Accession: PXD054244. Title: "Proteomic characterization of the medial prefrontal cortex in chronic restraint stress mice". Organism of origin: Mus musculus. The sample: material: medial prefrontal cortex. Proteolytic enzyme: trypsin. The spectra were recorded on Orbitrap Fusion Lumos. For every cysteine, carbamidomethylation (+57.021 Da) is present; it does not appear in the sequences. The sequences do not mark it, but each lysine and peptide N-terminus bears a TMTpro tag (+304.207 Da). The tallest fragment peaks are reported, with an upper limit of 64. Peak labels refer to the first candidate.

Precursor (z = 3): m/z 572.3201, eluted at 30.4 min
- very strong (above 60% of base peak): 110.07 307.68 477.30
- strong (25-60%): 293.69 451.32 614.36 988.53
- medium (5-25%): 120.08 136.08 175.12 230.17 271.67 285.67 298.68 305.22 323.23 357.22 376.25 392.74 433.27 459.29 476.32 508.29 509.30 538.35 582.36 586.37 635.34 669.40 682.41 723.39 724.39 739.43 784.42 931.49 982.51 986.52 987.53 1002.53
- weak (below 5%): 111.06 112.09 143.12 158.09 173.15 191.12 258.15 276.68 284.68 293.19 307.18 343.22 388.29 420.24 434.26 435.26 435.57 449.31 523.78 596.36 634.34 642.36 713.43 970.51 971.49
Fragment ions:
y1 +K	451.32
y2 +M	582.36
y3 +S	669.40
y4 +D	784.42
y5 +F	931.49
y6 +A	1002.53
b1 +A	376.25
b2 +T	477.30
b3 +H	614.36
b3^2+	307.68
b4 +V	713.43
b4^2+	357.22
b5^2+ +A	392.74
b7^2+ +FD	523.78
b2-H2O	459.29
b3-H2O	596.36
b3-H2O^2+	298.68
a2	449.31
a3	586.37
imm(H)	110.07
imm(F)	120.08
whole tag	305.22
Proposed sequence: ATHVAFDSMK
Probability: 99%
Other contenders: none found
Modifications: only the fixed ones
Theoretical neutral mass: 1713.9369 Da
Error: +0.9 ppm
Intensity explained: 61%
Bond coverage: 9 of 9
Source protein: 1-acyl-sn-glycerol-3-phosphate acyltransferase epsilon (Agpat5, Q9D1E8)
Position in protein: 210-219
Species: Mus musculus
Observed mass: 1713.938 Da